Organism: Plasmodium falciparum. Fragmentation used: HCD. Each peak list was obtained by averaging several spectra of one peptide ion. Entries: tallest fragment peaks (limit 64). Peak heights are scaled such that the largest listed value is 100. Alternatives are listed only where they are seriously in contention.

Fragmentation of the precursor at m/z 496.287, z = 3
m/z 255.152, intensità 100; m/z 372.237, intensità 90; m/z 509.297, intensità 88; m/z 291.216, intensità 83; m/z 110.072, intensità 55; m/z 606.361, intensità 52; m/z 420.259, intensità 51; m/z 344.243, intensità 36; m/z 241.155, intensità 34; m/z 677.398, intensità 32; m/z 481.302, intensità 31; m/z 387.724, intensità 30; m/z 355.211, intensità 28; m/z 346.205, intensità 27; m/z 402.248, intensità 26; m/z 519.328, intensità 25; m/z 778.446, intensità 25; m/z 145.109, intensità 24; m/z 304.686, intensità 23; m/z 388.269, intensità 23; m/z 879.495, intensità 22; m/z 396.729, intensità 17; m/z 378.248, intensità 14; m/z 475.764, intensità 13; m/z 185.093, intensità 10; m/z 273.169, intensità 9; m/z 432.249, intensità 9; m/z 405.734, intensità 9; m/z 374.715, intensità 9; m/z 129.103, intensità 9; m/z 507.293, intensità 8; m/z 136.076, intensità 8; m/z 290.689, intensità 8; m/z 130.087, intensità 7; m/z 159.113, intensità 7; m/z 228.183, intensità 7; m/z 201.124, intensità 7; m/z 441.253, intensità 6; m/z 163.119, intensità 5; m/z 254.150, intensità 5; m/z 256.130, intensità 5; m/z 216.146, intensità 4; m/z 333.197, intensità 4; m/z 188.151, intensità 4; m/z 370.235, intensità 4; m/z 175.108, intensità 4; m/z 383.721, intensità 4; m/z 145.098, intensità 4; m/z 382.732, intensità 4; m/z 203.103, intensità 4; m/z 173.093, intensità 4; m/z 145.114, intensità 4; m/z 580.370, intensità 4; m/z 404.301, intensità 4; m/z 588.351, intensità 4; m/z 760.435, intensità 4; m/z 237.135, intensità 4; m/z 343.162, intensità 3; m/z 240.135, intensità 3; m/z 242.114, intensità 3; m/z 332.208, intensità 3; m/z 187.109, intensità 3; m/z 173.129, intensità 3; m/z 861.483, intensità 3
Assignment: (+144.10)-AGVHVTTASVEK(+144.10)
Assignment confidence: 0.99
Chemical formula: C59[13C]6H111N17[15N]2O20
Intensity explained: 82%
Assignments:
Imm-H 110.072
int. TA-CO 145.098
intact tag 145.109
int. SV-CO 159.113
int. TA 173.093
int. VT-CO 173.129
int. TT-CO 175.108
int. TT-H2O 185.093
int. SV 187.109
a1+ 188.151
int. VT 201.124
int. TT 203.103
b1+ 216.146
int. VH 237.135
b4++ 255.152
b2+ 273.169
y1+ 291.216
b5++ 304.686
a3+ 344.243
b6-H2O++ 346.205
b6++ 355.211
b3+ 372.237
b7-H2O++ 396.729
y2-H2O+ 402.248
b7++ 405.734
y2+ 420.259
b8-H2O++ 432.249
b8++ 441.253
b9-H2O++ 475.764
a4+ 481.302
b4+ 509.297
y3+ 519.328
y4-H2O+ 588.351
y4+ 606.361
y5+ 677.398
y6-H2O+ 760.435
y6+ 778.446
y7-H2O+ 861.483
y7+ 879.495